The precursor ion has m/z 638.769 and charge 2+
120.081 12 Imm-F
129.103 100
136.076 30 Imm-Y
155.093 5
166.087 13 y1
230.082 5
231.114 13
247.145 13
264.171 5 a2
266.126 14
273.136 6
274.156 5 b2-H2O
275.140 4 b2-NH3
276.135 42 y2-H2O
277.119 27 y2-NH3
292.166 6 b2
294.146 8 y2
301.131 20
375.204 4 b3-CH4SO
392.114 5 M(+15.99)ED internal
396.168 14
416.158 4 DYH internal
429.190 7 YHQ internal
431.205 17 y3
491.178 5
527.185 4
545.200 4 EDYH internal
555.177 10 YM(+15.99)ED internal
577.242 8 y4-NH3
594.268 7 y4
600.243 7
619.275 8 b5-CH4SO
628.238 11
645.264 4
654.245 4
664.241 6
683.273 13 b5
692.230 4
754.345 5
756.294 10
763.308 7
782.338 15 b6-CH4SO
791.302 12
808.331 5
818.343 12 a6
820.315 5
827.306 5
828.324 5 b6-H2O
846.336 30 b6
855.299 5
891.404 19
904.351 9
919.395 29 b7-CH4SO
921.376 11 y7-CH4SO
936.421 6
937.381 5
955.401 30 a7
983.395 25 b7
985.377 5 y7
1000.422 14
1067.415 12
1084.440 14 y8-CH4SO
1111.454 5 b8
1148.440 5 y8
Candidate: KYM(+15.99)EDYHQF - near certain, 99%
Mods: oxidation on M3
Formula: C58H77N13O18S
Share of listed intensity explained: 54%
Cleavages seen: 6 of 8
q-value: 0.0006
Organism: Homo sapiens
Neutral mass: 1275.523 Da
Order taken from the database: M3-D5

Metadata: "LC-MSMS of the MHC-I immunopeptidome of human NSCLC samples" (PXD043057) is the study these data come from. organism=Homo sapiens. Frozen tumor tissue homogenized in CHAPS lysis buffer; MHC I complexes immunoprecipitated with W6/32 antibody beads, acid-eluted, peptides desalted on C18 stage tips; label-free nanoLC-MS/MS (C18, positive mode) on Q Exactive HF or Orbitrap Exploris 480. The experiment did not involve protease digestion of the sample.